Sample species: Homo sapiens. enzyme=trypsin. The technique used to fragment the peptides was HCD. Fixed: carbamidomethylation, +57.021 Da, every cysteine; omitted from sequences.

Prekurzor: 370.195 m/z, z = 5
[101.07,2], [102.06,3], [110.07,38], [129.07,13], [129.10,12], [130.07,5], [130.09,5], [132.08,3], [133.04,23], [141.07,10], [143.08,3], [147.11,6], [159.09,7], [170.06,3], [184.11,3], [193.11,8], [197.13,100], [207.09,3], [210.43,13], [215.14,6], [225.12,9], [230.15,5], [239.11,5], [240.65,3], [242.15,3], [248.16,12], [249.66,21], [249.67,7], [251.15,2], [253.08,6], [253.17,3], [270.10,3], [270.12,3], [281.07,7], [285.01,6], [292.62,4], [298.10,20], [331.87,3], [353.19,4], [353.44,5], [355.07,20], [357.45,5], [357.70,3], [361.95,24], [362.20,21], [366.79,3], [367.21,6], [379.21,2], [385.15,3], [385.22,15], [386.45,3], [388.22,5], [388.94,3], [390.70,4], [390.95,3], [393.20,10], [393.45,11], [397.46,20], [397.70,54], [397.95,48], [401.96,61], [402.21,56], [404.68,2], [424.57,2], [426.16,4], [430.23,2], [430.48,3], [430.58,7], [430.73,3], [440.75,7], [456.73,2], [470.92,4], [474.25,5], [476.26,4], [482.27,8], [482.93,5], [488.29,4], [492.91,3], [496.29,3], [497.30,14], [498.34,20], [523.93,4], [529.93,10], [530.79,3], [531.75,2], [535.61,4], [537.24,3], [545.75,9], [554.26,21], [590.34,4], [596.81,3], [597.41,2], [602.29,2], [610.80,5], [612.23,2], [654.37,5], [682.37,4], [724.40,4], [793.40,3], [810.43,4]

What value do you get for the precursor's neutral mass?
1845.939 Da, the result of (m/z minus 1.00728) times 5.

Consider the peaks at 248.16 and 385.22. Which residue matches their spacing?
The gap is 137.06, which matches histidine (H), residue mass 137.06.

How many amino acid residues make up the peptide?
Its length is 14 residues.

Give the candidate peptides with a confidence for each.
ELCHQWLRPEIHTK
Certainty: very high, 99%
Also possible: -

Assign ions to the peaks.
  101.07 imm Q
  102.06 a1+
  110.07 imm H
  129.10 y1-H2O+
  130.09 y1-NH3+
  133.04 imm C(cam)
  147.11 y1+
  159.09 imm W
  184.11 y3-H2O++
  193.11 y3++
  215.14 a2+
  225.12 b2-H2O+
  230.15 y2-H2O+
  240.65 y4-H2O++
  248.16 y2+
  249.66 y4++
  331.87 y8+++
  366.79 precursor-NH3^5
  367.21 y3-H2O+
  385.15 b3-H2O+
  385.22 y3+
  426.16 CHQ internal
  440.75 y7++
  482.27 y11+++
  488.29 y8-H2O++
  496.29 LRPE internal
  497.30 y8++
  535.61 y12+++
  590.34 y9++
  602.29 b9-NH3++
  610.80 b9++
  612.23 CHQW internal
  654.37 y10++
  724.40 y6+

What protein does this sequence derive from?
Zinc finger and SCAN domain-containing protein 31 (ZSCAN31, Q96LW9), residues 62 to 75.